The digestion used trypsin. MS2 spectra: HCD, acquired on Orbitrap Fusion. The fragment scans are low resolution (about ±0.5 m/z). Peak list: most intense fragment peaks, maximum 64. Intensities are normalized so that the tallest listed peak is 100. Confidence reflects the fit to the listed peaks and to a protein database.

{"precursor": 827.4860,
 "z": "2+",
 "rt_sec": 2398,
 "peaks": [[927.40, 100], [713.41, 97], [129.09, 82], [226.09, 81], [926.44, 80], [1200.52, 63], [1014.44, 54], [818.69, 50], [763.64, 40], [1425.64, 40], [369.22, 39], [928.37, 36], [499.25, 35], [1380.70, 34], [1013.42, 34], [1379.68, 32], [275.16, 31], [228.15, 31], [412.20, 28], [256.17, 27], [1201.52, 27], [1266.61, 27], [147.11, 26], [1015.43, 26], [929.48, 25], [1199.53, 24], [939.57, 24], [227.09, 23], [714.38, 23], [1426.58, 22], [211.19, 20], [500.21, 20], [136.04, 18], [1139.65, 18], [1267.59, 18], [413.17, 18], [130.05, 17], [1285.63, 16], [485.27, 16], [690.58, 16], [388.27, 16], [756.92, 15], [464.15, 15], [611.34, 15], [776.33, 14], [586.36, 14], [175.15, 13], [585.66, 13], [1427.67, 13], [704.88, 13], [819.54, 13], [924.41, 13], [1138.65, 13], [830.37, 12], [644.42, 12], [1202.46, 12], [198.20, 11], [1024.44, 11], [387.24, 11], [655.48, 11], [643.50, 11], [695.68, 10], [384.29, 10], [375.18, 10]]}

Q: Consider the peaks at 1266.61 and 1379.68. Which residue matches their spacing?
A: The spacing comes out at 113.07. That corresponds to leucine or isoleucine (L/I), residue mass 113.08.

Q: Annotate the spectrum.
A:
147.11: y1
275.16: y2
388.27: y3
644.42: y6
387.24: y7 2+
929.48: y8
1285.63: y11
643.50: y11 2+
756.92: y13 2+
256.17: b3
369.22: b4
1138.65: b11
1266.61: b12
1379.68: b13
129.09: y1-H2O
499.25: y4-NH3
228.15: a3
818.69: precursor-H2O 2+
1267.59: b12 M+1

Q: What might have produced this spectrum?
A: AALLDQIREGAQLKK, confident, 99%